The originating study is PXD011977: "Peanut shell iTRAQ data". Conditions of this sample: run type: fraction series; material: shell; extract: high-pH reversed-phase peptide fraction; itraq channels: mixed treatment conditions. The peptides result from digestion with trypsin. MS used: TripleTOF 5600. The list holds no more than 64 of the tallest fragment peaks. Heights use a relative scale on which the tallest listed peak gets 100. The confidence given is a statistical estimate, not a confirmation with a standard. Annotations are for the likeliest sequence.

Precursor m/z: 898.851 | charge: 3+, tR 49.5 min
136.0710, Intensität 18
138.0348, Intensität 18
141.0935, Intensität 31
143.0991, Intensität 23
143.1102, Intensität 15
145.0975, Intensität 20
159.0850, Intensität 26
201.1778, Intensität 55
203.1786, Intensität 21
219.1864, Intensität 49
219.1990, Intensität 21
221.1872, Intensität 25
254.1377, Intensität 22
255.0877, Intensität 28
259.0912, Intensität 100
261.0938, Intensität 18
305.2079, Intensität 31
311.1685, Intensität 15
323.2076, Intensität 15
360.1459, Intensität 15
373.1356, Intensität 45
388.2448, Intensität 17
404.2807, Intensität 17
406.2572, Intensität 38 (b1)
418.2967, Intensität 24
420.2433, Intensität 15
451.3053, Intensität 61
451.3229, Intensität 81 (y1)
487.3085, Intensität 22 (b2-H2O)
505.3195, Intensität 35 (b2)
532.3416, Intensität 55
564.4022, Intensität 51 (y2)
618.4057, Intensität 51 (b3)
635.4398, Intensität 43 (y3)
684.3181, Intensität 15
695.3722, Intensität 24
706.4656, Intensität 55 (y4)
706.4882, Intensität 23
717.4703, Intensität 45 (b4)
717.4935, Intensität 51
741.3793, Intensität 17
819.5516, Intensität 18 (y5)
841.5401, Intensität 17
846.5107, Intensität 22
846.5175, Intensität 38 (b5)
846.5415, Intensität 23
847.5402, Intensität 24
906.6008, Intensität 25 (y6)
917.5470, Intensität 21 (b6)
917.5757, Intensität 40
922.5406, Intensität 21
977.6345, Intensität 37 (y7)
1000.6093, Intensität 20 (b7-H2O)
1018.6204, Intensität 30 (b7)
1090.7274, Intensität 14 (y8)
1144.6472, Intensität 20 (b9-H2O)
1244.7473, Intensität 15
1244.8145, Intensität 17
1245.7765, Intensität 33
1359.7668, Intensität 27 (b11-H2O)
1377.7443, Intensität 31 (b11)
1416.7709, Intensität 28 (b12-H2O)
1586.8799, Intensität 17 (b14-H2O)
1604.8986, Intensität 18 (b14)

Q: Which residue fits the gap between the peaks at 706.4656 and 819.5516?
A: The step is 113.0860; leucine or isoleucine (L/I) has residue mass 113.0841 and matches it.

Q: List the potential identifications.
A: [+304.2054]-TVLVEATSGNTGIGLASIAALK[+304.2054]
Estimated probability: 99%

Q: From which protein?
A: Tryptophan synthase beta chain-like PALP domain-containing protein (Ahy_A09g044331, A0A445BJV5), residues 83 to 104 (shared; other genes: 2).